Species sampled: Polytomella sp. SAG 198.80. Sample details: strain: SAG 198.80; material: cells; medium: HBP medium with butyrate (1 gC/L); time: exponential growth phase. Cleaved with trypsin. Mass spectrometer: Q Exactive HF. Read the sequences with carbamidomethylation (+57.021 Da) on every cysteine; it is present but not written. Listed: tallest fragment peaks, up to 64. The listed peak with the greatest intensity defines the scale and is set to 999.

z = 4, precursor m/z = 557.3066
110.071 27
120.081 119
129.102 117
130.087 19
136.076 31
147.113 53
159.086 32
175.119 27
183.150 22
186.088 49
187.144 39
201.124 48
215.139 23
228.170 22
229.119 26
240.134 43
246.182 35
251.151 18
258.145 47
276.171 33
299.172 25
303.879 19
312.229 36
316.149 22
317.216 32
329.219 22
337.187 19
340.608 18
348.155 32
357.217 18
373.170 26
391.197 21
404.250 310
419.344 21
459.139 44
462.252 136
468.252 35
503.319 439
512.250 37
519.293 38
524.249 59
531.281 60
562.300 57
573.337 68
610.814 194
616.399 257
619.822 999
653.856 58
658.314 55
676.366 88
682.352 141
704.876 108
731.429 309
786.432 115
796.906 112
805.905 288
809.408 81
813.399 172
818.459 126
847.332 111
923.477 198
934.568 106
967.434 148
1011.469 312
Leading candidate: KVSDTIAAHLSDLGSDLVSAVK (confidence 0.99)
Mods: none | Calculated monoisotopic mass: 2225.1903 Da | Bond coverage: 14 of 21 | Source protein: Glutaredoxin domain-containing protein (PPAR00522_LOCUS6182, A0A7S0UUM8) | Location: 105-126 | Measured neutral mass: 2225.197 Da
Interpreted peaks:
110.071 27 Imm-H
120.081 119 unknown
129.102 117 y1-H2O
130.087 19 y1-NH3
136.076 31 unknown
147.113 53 y1
159.086 32 unknown
175.119 27 unknown
183.150 22 unknown
186.088 49 unknown
187.144 39 int(TI-CO)
201.124 48 int(LS)
215.139 23 int(TI)
228.170 22 b2
229.119 26 int(DL)
240.134 43 int(LGS-H2O)
246.182 35 y2
251.151 18 int(HL)
258.145 47 int(LGS)
276.171 33 unknown
299.172 25 unknown
303.879 19 unknown
312.229 36 unknown
316.149 22 int(LSD)
317.216 32 y3
329.219 22 unknown
337.187 19 unknown
340.608 18 unknown
348.155 32 unknown
357.217 18 y7-H2O++
373.170 26 int(SDLG)
391.197 21 unknown
404.250 310 y4
419.344 21 unknown
459.139 44 unknown
462.252 136 b9++
468.252 35 unknown
503.319 439 y5
512.250 37 unknown
519.293 38 unknown
524.249 59 unknown
531.281 60 b5
562.300 57 unknown
573.337 68 unknown
610.814 194 b12-H2O++
616.399 257 y6
619.822 999 b12++
653.856 58 unknown
658.314 55 unknown
676.366 88 b13++
682.352 141 unknown
704.876 108 b14++
731.429 309 y7
786.432 115 b8
796.906 112 b16-H2O++
805.905 288 b16++
809.408 81 unknown
813.399 172 unknown
818.459 126 y8
847.332 111 unknown
923.477 198 unknown
934.568 106 unknown
967.434 148 unknown
1011.469 312 unknown